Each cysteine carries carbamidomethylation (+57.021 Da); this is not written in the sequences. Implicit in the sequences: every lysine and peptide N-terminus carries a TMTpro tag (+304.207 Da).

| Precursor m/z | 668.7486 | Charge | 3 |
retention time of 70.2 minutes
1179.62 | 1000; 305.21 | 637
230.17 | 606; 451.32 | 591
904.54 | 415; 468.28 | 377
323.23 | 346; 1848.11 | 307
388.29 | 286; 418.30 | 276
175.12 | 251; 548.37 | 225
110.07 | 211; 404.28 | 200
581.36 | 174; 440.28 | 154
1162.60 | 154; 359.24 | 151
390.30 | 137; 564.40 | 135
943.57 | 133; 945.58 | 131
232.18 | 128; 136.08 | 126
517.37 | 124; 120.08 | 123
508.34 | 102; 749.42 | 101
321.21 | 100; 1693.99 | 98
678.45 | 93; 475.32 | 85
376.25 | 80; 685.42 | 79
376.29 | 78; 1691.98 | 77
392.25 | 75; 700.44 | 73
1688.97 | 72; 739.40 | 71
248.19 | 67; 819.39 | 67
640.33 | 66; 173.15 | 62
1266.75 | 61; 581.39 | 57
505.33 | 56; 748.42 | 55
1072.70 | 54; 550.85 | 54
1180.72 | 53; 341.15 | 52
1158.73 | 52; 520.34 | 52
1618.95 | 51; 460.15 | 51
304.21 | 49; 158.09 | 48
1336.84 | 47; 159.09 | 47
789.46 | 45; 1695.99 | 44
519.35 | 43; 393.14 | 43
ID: YISKPENLK
Posterior probability: 99%
PTMs: only the fixed ones
Error: +0.1 ppm
Share of listed intensity explained: 29%
Bonds covered: 7 of 8
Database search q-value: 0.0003
Neutral mass: 2003.224 Da
Order not fixed by the main ion series: P5-E6
Peak annotations:
1179.62 | 1000 [n/a]; 305.21 | 637 [tag ion]
230.17 | 606 [n/a]; 451.32 | 591 [y1]
904.54 | 415 [y5]; 468.28 | 377 [b1]
323.23 | 346 [n/a]; 1848.11 | 307 [n/a]
388.29 | 286 [n/a]; 418.30 | 276 [n/a]
175.12 | 251 [n/a]; 548.37 | 225 [n/a]
110.07 | 211 [n/a]; 404.28 | 200 [n/a]
581.36 | 174 [b2]; 440.28 | 154 [a1]
1162.60 | 154 [n/a]; 359.24 | 151 [n/a]
390.30 | 137 [n/a]; 564.40 | 135 [y2]
943.57 | 133 [n/a]; 945.58 | 131 [n/a]
232.18 | 128 [n/a]; 136.08 | 126 [immonium Y]
517.37 | 124 [n/a]; 120.08 | 123 [n/a]
508.34 | 102 [n/a]; 749.42 | 101 [n/a]
321.21 | 100 [n/a]; 1693.99 | 98 [n/a]
678.45 | 93 [y3]; 475.32 | 85 [n/a]
376.25 | 80 [n/a]; 685.42 | 79 [n/a]
376.29 | 78 [n/a]; 1691.98 | 77 [n/a]
392.25 | 75 [n/a]; 700.44 | 73 [n/a]
1688.97 | 72 [n/a]; 739.40 | 71 [n/a]
248.19 | 67 [n/a]; 819.39 | 67 [n/a]
640.33 | 66 [n/a]; 173.15 | 62 [n/a]
1266.75 | 61 [n/a]; 581.39 | 57 [n/a]
505.33 | 56 [n/a]; 748.42 | 55 [n/a]
1072.70 | 54 [n/a]; 550.85 | 54 [b4++]
1180.72 | 53 [b5-NH3]; 341.15 | 52 [internal-PEN]
1158.73 | 52 [n/a]; 520.34 | 52 [n/a]
1618.95 | 51 [n/a]; 460.15 | 51 [n/a]
304.21 | 49 [n/a]; 158.09 | 48 [n/a]
1336.84 | 47 [y6]; 159.09 | 47 [n/a]
789.46 | 45 [n/a]; 1695.99 | 44 [n/a]
519.35 | 43 [n/a]; 393.14 | 43 [n/a]

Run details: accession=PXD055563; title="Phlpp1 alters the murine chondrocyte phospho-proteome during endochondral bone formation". Taxonomy: Mus musculus. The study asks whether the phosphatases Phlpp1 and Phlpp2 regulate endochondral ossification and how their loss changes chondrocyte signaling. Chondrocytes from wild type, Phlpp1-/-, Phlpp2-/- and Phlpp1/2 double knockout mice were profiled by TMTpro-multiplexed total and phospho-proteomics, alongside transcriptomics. The sample: material: chondrocytes; extract: total protein (unenriched); fraction: 06. Enzymatic digestion was performed using trypsin. Run on Orbitrap Fusion Lumos.